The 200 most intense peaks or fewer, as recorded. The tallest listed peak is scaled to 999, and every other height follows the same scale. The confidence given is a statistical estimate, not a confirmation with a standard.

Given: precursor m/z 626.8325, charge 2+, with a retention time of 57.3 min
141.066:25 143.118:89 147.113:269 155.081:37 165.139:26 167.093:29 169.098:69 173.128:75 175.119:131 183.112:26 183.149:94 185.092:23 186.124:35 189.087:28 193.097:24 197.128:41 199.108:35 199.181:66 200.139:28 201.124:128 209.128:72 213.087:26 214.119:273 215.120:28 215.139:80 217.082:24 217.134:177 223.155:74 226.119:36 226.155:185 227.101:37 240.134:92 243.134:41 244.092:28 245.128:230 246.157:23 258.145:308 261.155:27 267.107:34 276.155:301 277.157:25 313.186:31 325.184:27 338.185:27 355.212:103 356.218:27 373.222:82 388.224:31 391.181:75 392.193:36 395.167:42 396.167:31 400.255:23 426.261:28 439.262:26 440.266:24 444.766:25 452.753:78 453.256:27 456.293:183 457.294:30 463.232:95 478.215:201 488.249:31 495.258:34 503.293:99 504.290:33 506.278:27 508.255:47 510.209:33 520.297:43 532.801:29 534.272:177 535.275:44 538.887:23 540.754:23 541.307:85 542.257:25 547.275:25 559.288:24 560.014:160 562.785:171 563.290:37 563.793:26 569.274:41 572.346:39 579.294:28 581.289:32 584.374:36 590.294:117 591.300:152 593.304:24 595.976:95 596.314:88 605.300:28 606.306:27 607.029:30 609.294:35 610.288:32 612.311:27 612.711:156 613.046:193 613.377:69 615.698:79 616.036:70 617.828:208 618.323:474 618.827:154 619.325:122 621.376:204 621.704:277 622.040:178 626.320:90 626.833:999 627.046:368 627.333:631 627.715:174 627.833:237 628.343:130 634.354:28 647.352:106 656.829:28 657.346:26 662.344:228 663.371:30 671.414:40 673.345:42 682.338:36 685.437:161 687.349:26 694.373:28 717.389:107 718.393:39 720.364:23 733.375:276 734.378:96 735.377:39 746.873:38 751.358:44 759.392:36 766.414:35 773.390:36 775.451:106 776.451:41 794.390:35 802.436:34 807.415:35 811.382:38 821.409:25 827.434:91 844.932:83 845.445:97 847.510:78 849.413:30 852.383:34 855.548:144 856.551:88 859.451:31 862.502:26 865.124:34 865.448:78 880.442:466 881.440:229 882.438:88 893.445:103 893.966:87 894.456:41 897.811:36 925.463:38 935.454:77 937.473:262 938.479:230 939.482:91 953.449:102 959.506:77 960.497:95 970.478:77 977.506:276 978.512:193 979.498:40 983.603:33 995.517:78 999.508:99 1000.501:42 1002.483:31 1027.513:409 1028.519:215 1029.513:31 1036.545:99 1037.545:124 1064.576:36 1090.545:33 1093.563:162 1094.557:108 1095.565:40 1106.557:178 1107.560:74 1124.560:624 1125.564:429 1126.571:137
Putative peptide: KPFFAAISDEK
Est. probability: 99%
Molecular formula: C59H89N13O17 | Monoisotopic mass: 1251.6499 Da | Error: +0.4 ppm | Backbone bonds with an ion: 10 of 10 | Protein: HEAT repeat-containing protein 1 (HEATR1, Q9H583) | Taxon: Homo sapiens | Order not shown by the fragments: none
Fragment ions: 147.113 is y1, 173.128 is internal IS-28, 183.112 is internal IS-18, 201.124 is internal IS, 209.128 is b2-17, 217.134 is internal PF-28, 226.155 is b2, 245.128 is internal PF, 258.145 is y2-18, 276.155 is y2, 277.157 is y2 isotope, 355.212 is b3-18, 356.218 is b3-18 isotope, 373.222 is b3, 388.224 is b7^2+, 391.181 is y3, 463.232 is internal PFFA, 478.215 is y4, 520.297 is b4, 534.272 is internal PFFAA, 535.275 is internal PFFAA isotope, 562.785 is y10^2+, 563.290 is y10^2+ isotope, 563.793 is y10^2+ 2nd isotope, 591.300 is y5, 617.828 is parent-18^2+, 618.323 is parent-17^2+, 618.827 is parent-17^2+ isotope, 619.325 is parent-17^2+ 2nd isotope, 626.833 is parent^2+, 627.333 is parent^2+ isotope, 627.833 is parent^2+ 2nd isotope, 647.352 is internal PFFAAI, 662.344 is y6, 733.375 is y7, 734.378 is y7 isotope, 735.377 is y7 2nd isotope, 775.451 is b7, 776.451 is b7 isotope, 845.445 is b8-17, 880.442 is y8, 881.440 is y8 isotope, 882.438 is y8 2nd isotope, 959.506 is b9-18, 960.497 is b9-17, 977.506 is b9, 978.512 is b9 isotope, 1027.513 is y9, 1028.519 is y9 isotope, 1029.513 is y9 2nd isotope, 1106.557 is b10, 1107.560 is b10 isotope, 1124.560 is y10, 1125.564 is y10 isotope, 1126.571 is y10 2nd isotope

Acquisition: Taxon: Homo sapiens. Experimental condition: strain: NB4; material: cells; medium: RPMI-1640; method: label-free nanoLC-MS/MS, Q Exactive, Top10 HCD. Fragmentation = HCD.